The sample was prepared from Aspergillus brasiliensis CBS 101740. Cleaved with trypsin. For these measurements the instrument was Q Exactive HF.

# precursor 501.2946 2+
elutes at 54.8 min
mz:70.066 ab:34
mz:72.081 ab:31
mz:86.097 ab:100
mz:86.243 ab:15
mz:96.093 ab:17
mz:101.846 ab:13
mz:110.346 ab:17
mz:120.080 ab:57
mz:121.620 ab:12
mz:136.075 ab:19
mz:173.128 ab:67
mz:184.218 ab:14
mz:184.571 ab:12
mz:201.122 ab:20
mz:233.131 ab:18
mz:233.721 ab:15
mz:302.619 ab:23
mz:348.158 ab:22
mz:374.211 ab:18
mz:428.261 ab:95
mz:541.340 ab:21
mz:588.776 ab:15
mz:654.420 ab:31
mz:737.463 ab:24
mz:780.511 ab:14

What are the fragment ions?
[(86.097, "imm L/I"), (428.261, "y4"), (173.128, "a2"), (70.066, "imm P"), (72.081, "imm V"), (654.420, "y6"), (737.463, "y7-CH4SO"), (348.158, "b3"), (541.340, "y5"), (201.122, "b2")]

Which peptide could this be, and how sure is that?
SIM[+15.9949]LLPVGR [99%]

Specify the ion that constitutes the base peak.
The peak at m/z 86.097 is the ion imm L/I, which here means the immonium ion of leucine or isoleucine.

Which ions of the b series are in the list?
b2 and b3.

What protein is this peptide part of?
Peptidase M20 dimerisation domain-containing protein (ASPBRDRAFT_164186, A0A1L9U3D3), residues 401 to 409.